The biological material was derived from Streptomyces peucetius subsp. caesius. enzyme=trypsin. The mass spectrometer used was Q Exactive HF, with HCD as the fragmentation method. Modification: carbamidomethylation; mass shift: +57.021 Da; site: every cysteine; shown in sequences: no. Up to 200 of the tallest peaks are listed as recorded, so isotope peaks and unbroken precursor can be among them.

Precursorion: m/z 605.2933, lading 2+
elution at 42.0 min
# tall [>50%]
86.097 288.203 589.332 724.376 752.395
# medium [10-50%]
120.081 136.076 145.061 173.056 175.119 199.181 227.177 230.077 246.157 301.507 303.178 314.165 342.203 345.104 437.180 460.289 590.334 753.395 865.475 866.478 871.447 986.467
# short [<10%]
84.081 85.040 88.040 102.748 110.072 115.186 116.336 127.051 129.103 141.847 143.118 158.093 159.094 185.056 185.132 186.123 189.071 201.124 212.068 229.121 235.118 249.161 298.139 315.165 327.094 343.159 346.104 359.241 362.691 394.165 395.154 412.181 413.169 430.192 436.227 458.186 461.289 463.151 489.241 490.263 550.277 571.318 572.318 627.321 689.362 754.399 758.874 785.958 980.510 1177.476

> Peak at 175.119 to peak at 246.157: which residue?
Delta = 71.038; match: alanine (A) (residue mass 71.037).

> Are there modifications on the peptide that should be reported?
No, none to report.

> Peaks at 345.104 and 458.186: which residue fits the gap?
Gap of 113.082 observed, consistent with residue mass 113.084 for leucine or isoleucine (L/I).

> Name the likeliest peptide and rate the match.
- DGGDLYETLAR | 99%

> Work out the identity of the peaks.
86.097 immonium L/I | 88.040 a1 | 136.076 immonium Y | 145.061 a2 | 158.093 y1-NH3 | 173.056 b2 | 175.119 y1 | 212.068 b3-H2O | 230.077 b3 | 246.157 y2 | 327.094 b4-H2O | 343.159 internal-GGDL | 345.104 b4 | 346.104 b4 iso1 | 359.241 y3 | 394.165 internal-YET | 430.192 a5 | 458.186 b5 | 460.289 y4 | 461.289 y4 iso1 | 571.318 y5-H2O | 572.318 y5-H2O iso1 | 589.332 y5 | 590.334 y5 iso1 | 752.395 y6 | 753.395 y6 iso1 | 754.399 y6 iso2 | 865.475 y7 | 866.478 y7 iso1 | 980.510 y8

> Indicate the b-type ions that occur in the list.
b2, b3, b4 and b5.

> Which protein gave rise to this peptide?
Phosphoribosyl isomerase A (priA, A0ABY6I3N4), residues 144 to 154.